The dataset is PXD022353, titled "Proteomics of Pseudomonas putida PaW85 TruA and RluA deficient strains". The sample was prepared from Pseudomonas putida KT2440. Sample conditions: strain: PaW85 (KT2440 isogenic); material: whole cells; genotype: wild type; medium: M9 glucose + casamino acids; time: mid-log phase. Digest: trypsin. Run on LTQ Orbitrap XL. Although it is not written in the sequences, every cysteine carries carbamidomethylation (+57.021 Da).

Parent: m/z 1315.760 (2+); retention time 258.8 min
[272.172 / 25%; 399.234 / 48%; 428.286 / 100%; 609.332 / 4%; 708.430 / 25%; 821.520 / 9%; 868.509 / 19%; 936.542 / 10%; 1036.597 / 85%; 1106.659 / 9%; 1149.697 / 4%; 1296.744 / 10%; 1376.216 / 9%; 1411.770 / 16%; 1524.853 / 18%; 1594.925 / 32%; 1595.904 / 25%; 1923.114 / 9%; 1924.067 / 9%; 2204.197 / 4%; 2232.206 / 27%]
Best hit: NKGVPLVLDAVIDFLPAPTEIPAIK
Conf.: 90%
Calculated mass: 2629.5095 Da
Intensity explained: 84%
Backbone bonds with an ion: 11 of 24
Protein match: Elongation factor G 1 (fusA, Q88QN8)
Precursor neutral mass: 2629.505 Da
Order taken from the database: N1-V4, P5-V7, A10-V11, P16-A17, P18-I21, P22-K25
Fragment assignments: 428.286 -> y4; 868.509 -> y8; 1036.597 -> y10; 1149.697 -> y11; 1296.744 -> y12; 1411.770 -> y13; 1524.853 -> y14; 1923.114 -> y18; 399.234 -> b4; 708.430 -> b7; 821.520 -> b8; 936.542 -> b9; 1106.659 -> b11; 1594.925 -> b15; 272.172 -> a3